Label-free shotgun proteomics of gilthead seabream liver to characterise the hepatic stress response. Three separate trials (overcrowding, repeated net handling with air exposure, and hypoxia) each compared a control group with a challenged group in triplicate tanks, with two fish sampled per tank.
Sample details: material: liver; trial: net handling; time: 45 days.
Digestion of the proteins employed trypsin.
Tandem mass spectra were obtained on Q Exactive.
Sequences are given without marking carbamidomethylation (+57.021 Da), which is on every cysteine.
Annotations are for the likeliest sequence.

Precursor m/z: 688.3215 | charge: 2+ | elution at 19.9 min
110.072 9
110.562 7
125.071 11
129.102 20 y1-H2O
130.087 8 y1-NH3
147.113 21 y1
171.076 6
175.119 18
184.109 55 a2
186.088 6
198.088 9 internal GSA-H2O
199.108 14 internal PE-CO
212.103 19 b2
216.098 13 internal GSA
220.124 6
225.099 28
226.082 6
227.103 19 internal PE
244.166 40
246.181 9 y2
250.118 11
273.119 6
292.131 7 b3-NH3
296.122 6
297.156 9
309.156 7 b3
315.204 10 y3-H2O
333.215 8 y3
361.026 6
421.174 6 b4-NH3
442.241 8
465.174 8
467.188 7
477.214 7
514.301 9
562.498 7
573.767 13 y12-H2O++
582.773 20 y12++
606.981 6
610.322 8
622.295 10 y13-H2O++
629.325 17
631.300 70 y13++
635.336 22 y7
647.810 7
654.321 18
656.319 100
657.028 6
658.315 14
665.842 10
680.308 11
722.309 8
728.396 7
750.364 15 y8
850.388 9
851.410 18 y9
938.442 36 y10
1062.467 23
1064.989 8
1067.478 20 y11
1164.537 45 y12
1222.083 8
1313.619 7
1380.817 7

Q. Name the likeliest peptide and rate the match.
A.
1) NPPESTDSGSASVK, probability 99%

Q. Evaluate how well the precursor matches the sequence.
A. Computed m/z 688.3204, giving +1.6 ppm error.

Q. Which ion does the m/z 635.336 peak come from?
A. That's y7 at m/z 635.336, in other words the last 7 residues (SGSASVK), charge 1+.